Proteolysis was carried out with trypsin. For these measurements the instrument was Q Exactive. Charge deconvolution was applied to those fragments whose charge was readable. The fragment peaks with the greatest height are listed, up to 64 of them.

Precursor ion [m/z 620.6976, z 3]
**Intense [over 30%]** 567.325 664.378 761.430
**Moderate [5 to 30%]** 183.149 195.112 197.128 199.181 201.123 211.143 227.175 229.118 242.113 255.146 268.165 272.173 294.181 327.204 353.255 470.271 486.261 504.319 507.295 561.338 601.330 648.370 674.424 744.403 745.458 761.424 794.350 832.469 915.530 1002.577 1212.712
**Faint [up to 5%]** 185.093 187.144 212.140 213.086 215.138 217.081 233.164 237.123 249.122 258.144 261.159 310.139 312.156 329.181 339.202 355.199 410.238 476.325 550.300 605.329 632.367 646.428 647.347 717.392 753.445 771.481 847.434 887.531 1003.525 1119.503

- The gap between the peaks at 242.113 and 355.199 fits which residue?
  They sit 113.086 apart, and that matches leucine or isoleucine (L/I) (residue mass 113.084).

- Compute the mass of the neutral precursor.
  The value is 1859.071 Da, the product of (m/z − 1.00728) and 3.

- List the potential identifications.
  SGPLPPVPLGIAPPPPTPR [0.99]

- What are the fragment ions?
  y_2 272.173, y_4 470.271, y_5 567.325, y_6 664.378, y_7 761.430, y_8 832.469, y_10 1002.577, y_12 1212.712, y_15++ 753.445, b_3 242.113, b_4 355.199, b_7 648.370, b_10 915.530, y_2-NH3 255.146, y_5-NH3 550.300, y_6-NH3 647.347, y_7-NH3 744.403, a_4 327.204, a_10 887.531, int. PL-CO 183.149, int. PP 195.112, int. PV 197.128, int. PL 211.143, int. GPL 268.165, int. PPV 294.181, int. GIAP 339.202, int. PLPPV 504.319, int. PPVPLG 561.338

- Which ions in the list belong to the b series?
  b3, b4, b7 and b10.